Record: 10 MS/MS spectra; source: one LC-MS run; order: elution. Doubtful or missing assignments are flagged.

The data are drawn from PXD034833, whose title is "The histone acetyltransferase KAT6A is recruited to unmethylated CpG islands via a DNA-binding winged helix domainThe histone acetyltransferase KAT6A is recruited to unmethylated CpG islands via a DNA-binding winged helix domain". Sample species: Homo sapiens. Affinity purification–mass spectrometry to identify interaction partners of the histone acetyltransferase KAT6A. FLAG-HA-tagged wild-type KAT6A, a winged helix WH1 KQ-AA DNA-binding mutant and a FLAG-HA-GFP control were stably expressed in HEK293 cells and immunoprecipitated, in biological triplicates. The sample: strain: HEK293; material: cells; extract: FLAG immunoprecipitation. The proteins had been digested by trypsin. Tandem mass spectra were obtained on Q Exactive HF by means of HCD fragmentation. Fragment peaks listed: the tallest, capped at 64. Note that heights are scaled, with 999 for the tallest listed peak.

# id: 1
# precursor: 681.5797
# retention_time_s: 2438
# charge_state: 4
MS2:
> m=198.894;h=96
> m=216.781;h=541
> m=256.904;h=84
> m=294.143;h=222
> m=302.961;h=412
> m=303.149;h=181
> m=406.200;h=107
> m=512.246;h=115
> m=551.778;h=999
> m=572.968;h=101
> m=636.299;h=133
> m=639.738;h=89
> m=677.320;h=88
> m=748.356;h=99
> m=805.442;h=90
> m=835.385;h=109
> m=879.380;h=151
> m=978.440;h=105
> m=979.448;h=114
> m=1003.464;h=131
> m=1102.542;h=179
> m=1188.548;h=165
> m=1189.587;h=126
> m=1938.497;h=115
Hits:
- RSHHSISSQTFEHPLVNETEGSSR picked at isotope +1, probability 90%
Assigned peaks: y(4) = 406.200, y(6) = 636.299, y(8) = 879.380, y(9) = 978.440, b(5)++ = 303.149, b(13)+++ = 512.246, b(5)-H2O++ = 294.143, b(9)-NH3 = 1003.464, y(9) M+1 = 979.448

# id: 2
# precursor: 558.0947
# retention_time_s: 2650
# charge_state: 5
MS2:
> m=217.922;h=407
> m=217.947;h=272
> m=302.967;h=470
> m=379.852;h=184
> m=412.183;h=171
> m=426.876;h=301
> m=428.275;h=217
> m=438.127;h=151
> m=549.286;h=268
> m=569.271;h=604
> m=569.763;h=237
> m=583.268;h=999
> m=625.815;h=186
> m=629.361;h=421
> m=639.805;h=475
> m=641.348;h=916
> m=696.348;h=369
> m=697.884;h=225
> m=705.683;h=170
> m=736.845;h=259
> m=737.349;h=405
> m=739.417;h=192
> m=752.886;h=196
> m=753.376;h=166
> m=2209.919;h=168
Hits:
- SSRGNGHFQGHLLLPGEQIQPKQEK picked at isotope +1, probability 60%
Assigned peaks: y(5) = 629.361, y(11)++ = 641.348, y(12)++ = 697.884, b(11)++ = 583.268, b(12)++ = 639.805, b(12)+++ = 426.876, b(13)++ = 696.348, b(14)++ = 752.886, y(6)-H2O = 739.417, internal-PGEQ = 412.183

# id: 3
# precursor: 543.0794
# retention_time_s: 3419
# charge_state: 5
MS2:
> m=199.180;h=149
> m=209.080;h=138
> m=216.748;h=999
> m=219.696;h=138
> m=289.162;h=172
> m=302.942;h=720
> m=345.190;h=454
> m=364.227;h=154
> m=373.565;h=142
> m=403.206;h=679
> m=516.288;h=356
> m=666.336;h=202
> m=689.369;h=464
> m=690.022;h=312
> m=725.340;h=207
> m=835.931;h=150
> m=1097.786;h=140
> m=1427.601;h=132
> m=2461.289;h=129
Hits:
- LLHIN(+0.98)LGIHSPSSYHPGDGAQLNGGR, probability 65%
- LLHINLGIHSPSSYHPGDGAQ(+0.98)LNGGR, probability 5%
Assigned peaks for the leading candidate: y(3) = 289.162, y(4) = 403.206, y(5) = 516.288, b(3) = 364.227, b(15)++ = 835.931, b(19)+++ = 666.336, b(20)+++ = 690.022, a(2) = 199.180

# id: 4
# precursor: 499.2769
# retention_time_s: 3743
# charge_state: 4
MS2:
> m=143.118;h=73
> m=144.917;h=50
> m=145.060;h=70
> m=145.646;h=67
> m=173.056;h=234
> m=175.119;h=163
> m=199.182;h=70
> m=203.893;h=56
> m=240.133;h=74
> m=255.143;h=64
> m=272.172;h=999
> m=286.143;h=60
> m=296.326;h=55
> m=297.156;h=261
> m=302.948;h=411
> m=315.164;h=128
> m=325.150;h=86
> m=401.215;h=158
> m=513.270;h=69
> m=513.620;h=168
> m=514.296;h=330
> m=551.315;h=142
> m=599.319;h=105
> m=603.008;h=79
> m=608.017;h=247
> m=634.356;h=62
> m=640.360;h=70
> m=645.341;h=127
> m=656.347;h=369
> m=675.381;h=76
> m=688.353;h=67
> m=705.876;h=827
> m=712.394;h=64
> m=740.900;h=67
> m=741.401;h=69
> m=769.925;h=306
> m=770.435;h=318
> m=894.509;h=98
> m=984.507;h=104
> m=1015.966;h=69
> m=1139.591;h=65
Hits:
- GN(+0.98)GLIKVNGRPLEMIEPR, probability 95%
Precursor error: +0.3 ppm
Assigned peaks: y(1) = 175.119, y(2) = 272.172, y(3) = 401.215, y(4) = 514.296, y(5) = 645.341, y(8) = 984.507, y(10)++ = 599.319, y(11)++ = 656.347, y(12)++ = 705.876, y(13)++ = 769.925, y(13)+++ = 513.620, y(14)+++ = 551.315, y(16)+++ = 608.017, b(2) = 173.056, b(13)++ = 675.381, b(14)++ = 740.900, y(2)-NH3 = 255.143, b(4)-H2O = 325.150, a(2) = 145.060, b(14)++ M+1 = 741.401

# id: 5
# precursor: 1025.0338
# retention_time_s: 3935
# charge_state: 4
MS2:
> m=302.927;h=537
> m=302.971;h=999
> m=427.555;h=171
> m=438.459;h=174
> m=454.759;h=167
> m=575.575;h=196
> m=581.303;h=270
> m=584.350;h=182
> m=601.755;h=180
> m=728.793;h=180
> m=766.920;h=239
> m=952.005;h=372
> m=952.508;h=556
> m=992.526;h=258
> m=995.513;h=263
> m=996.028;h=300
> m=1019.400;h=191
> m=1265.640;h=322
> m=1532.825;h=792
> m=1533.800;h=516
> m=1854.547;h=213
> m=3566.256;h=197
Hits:
- ALQQEQEIEQRLQQQAALSPTTAPAVSSVSKQETIMR picked at isotope +2, probability 40%
Assigned peaks: y(8) = 992.526, y(11) = 1265.640, y(14) = 1532.825, y(14)++ = 766.920, y(18)++ = 952.005, y(19)++ = 995.513, y(10)-NH3++ = 581.303, b(16)-H2O++ = 952.508

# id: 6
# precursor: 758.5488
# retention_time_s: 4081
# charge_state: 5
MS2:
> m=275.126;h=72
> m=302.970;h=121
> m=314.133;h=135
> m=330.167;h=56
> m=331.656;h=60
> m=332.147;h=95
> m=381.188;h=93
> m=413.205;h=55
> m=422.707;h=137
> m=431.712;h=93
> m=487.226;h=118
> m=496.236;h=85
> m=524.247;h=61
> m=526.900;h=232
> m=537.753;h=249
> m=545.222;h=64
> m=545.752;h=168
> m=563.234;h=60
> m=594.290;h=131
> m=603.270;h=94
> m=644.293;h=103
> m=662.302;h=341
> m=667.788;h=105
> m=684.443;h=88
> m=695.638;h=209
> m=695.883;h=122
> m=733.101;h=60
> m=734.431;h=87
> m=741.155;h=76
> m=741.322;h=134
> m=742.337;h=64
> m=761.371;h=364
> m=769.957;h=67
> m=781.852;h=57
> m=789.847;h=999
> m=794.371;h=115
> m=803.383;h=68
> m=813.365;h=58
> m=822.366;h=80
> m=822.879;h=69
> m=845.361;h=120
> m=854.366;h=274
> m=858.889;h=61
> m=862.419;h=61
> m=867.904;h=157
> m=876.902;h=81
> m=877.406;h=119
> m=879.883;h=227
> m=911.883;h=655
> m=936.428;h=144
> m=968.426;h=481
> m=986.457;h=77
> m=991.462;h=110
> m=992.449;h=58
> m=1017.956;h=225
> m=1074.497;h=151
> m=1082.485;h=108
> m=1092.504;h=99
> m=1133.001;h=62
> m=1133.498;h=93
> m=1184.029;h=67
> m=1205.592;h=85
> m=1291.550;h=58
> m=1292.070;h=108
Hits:
- HHNSSVVTETISETTEVLDEPFEDSDSERPM(+15.99)PR picked at isotope +2, probability 95%
Assigned peaks: y(9)++ = 545.752, y(10)++ = 603.270, y(11)++ = 667.788, y(12)++ = 741.322, y(13)++ = 789.847, y(13)+++ = 526.900, y(14)++ = 854.366, y(15)++ = 911.883, y(16)++ = 968.426, y(17)++ = 1017.956, y(18)++ = 1082.485, y(19)++ = 1133.001, b(2) = 275.126, b(5) = 563.234, b(6) = 662.302, b(6)++ = 331.656, b(7) = 761.371, b(7)++ = 381.188, b(8) = 862.419, b(8)++ = 431.712, b(9) = 991.462, b(9)++ = 496.236, b(10) = 1092.504, b(11) = 1205.592, b(16)++ = 876.902, y(14)-CH4SO++ = 822.366, y(14)-H2O++ = 845.361, y(15)-CH4SO++ = 879.883, y(16)-CH4SO++ = 936.428, b(5)-H2O = 545.222, b(6)-H2O = 644.293, b(8)-H2O++ = 422.707, b(9)-H2O++ = 487.226, b(10)-H2O = 1074.497, b(10)-H2O++ = 537.753, b(11)-H2O++ = 594.290, b(15)-H2O++ = 803.383, b(16)-H2O++ = 867.904, internal-TET-H2O = 314.133, internal-VTE = 330.167, internal-TET = 332.147, b(16)++ M+1 = 877.406, y(19)++ M+1 = 1133.498

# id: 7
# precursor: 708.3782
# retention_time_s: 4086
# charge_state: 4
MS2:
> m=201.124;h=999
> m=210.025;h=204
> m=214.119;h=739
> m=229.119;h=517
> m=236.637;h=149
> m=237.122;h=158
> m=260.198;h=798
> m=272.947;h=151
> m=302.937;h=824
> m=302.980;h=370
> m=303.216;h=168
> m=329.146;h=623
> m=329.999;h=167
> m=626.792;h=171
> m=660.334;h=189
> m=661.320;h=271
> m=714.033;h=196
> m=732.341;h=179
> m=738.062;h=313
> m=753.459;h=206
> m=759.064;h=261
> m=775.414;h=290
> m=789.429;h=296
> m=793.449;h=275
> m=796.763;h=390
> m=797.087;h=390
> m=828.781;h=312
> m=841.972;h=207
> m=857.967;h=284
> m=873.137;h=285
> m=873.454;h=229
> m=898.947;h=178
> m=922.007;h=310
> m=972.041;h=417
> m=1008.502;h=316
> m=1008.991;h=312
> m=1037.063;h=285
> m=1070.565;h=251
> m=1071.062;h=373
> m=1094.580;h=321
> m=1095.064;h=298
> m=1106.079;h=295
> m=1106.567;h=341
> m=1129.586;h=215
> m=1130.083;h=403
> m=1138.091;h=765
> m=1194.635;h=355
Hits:
- NVDLLSDMVQEHDEPILKHLKDIK picked at isotope +1, probability 90%
Assigned peaks: y(2) = 260.198, y(6) = 753.459, y(13)++ = 793.449, y(15)++ = 922.007, y(17)++ = 1037.063, y(18)++ = 1094.580, y(19)++ = 1138.091, y(19)+++ = 759.064, y(20)++ = 1194.635, y(20)+++ = 796.763, b(2) = 214.119, b(3) = 329.146, y(19)-NH3++ = 1129.586, y(19)-NH3++ M+1 = 1130.083

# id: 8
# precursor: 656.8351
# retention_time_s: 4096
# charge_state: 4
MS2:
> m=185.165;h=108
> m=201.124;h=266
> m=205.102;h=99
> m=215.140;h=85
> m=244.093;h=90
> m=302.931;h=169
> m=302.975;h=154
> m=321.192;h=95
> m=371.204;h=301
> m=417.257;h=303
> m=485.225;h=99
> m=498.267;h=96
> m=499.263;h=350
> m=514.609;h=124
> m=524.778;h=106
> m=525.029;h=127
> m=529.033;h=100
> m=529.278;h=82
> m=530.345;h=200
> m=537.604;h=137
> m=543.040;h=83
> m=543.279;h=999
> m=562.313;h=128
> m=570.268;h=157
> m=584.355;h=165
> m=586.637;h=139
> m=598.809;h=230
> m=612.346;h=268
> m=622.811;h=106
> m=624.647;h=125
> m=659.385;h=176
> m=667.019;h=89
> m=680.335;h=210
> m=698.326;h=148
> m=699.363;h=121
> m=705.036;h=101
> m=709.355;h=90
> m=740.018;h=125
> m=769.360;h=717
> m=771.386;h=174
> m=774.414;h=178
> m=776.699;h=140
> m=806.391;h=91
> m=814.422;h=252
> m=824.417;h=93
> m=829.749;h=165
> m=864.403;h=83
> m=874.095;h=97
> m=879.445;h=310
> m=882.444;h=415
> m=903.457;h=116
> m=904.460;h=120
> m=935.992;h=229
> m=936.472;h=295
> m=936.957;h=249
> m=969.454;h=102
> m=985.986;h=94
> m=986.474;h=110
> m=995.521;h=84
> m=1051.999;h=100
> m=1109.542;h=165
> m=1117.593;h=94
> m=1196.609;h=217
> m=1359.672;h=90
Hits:
- VTMTKVTLENFYSNLIAQHEER picked at isotope +1, probability 90%
Assigned peaks: y(4) = 570.268, y(5) = 698.326, y(6) = 769.360, y(7) = 882.444, y(8) = 995.521, y(8)++ = 498.267, y(10) = 1196.609, y(10)++ = 598.809, y(11) = 1359.672, y(11)++ = 680.335, b(2) = 201.124, b(10) = 1117.593, b(14)-NH3++ = 806.391

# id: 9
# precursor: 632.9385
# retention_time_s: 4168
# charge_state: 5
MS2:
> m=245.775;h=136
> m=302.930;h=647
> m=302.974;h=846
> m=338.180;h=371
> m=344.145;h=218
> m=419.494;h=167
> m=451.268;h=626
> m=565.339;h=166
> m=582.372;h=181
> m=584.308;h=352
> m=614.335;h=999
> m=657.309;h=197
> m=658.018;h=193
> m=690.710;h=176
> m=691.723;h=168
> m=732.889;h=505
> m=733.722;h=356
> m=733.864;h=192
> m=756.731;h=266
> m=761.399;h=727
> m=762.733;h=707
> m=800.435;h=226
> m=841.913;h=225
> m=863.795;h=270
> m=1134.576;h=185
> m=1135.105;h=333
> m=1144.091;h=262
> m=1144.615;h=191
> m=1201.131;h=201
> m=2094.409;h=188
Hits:
- DVEVKPADRHNLLRPETVESLFYLYR picked at isotope +1, probability 85%
Assigned peaks: y(2) = 338.180, y(3) = 451.268, y(4) = 614.335, y(5) = 761.399, y(21)+++ = 863.795, b(3) = 344.145, b(18)+++ = 690.710, b(19)+++ = 733.722, b(20)+++ = 762.733, b(21)+++ = 800.435, y(18)-H2O++ = 1144.615, b(20)-H2O++ = 1134.576

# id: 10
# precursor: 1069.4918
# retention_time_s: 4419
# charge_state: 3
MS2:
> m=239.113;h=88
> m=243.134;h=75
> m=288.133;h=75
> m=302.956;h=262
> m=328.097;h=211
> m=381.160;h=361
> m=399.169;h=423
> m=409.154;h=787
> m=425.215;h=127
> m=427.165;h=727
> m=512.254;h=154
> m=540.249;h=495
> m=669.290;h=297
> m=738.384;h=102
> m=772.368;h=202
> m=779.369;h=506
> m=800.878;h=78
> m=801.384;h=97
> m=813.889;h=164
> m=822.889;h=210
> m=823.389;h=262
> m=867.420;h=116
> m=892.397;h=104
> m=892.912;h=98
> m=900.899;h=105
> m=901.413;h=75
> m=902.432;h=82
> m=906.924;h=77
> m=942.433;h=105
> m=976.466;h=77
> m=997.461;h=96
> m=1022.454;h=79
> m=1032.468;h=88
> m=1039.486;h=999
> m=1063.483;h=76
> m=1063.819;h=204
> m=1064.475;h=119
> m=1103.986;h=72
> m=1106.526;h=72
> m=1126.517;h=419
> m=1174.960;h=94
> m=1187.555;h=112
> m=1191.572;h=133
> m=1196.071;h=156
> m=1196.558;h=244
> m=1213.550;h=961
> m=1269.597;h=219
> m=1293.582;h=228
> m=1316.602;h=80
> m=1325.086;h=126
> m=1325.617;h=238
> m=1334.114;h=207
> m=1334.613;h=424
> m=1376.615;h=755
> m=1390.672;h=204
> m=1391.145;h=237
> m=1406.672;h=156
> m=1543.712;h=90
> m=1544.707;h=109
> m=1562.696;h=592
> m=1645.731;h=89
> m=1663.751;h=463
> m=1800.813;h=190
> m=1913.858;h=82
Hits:
- C(+39.99)PSVIEFGKYEIHTWYSSPYPQEYSR, probability 70%
Assigned peaks: y(3) = 425.215, y(6) = 779.369, y(7) = 942.433, y(8) = 1039.486, y(9) = 1126.517, y(10) = 1213.550, y(11) = 1376.615, y(12) = 1562.696, y(13) = 1663.751, y(14) = 1800.813, y(14)++ = 900.899, y(19)++ = 1196.071, y(20)++ = 1269.597, y(21)++ = 1334.114, b(3) = 328.097, b(4) = 427.165, b(5) = 540.249, b(6) = 669.290, b(11) = 1293.582, b(12) = 1406.672, b(13) = 1543.712, b(13)++ = 772.368, b(14)++ = 822.889, b(16)++ = 997.461, y(8)-NH3 = 1022.454, y(13)-H2O = 1645.731, y(14)-NH3++ = 892.397, y(19)-NH3++ = 1187.555, b(4)-H2O = 409.154, b(14)-H2O++ = 813.889, b(15)-H2O++ = 906.924, b(17)-NH3++ = 1032.468, a(4) = 399.169, a(5) = 512.254, p-H2O+++ = 1063.483, p-NH3+++ = 1063.819, internal-HT = 239.113, internal-IE = 243.134, internal-TW = 288.133, b(14)++ M+1 = 823.389, y(21)++ M+1 = 1334.613, b(13) M+1 = 1544.707